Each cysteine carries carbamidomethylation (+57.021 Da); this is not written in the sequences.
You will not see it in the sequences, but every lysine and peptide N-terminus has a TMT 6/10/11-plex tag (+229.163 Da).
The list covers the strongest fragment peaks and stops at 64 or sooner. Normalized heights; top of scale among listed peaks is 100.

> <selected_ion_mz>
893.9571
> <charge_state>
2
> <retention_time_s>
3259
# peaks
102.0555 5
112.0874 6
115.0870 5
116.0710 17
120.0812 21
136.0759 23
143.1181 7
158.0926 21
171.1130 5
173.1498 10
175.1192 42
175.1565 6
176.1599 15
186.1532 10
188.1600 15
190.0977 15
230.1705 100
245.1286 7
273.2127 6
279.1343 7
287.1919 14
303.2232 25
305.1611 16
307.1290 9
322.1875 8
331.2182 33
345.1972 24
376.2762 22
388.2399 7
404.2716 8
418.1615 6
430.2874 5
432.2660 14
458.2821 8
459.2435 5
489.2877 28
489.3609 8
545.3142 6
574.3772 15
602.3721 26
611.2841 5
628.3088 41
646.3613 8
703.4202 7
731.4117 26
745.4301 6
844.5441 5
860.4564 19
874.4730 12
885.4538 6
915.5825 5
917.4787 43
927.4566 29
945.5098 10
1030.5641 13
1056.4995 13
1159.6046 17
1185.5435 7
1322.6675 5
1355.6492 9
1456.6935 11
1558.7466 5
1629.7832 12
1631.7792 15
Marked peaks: none
Peptide: unknown
Observed mass: 1785.900 Da

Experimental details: Sample origin: Mus musculus. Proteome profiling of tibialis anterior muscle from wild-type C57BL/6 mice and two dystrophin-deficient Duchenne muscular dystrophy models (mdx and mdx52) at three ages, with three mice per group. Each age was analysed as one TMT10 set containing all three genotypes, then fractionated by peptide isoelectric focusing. Recorded for this sample: strain: C57BL/6 background; material: tibialis anterior muscle; health: mixed: healthy and Duchenne muscular dystrophy models; multiplexed genotypes: wild type, mdx, mdx52 (3 mice each); fraction: IEF fraction 33. Digestion protease: trypsin. The peptide ions were fragmented by HCD; the mass spectrometer was Q Exactive.